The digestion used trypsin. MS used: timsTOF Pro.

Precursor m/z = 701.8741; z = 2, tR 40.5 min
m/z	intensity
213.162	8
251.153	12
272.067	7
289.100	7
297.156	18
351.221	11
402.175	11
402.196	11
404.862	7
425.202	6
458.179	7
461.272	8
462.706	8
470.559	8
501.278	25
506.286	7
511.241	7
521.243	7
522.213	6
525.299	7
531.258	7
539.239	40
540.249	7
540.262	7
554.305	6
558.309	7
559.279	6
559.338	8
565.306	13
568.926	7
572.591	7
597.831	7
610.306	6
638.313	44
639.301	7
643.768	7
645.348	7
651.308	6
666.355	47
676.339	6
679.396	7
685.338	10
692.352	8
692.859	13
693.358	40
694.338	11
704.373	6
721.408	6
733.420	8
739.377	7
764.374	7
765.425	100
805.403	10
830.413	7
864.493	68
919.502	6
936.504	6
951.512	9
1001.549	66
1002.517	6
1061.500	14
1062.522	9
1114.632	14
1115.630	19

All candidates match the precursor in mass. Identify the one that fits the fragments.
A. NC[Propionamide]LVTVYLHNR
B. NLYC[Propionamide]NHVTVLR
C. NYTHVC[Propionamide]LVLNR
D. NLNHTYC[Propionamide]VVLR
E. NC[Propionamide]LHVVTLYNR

Answer: E
How many b and y ions does each candidate match? 5 for A, 0 for B, 0 for C, 0 for D and 12 for E.

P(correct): 0.99
What each peak is: y4 565.306 | y5 666.355 | y6 765.425 | y7 864.493 | y8 1001.549 | y8²⁺ 501.278 | y9 1114.632 | b2 289.100 | b3 402.175 | b4 539.239 | b5 638.313 | b8 951.512 | b2-NH3 272.067 | b4-NH3 522.213 | a4 511.241 | p-H2O²⁺ 692.859 | p-NH3²⁺ 693.358 | y9 13C 1115.630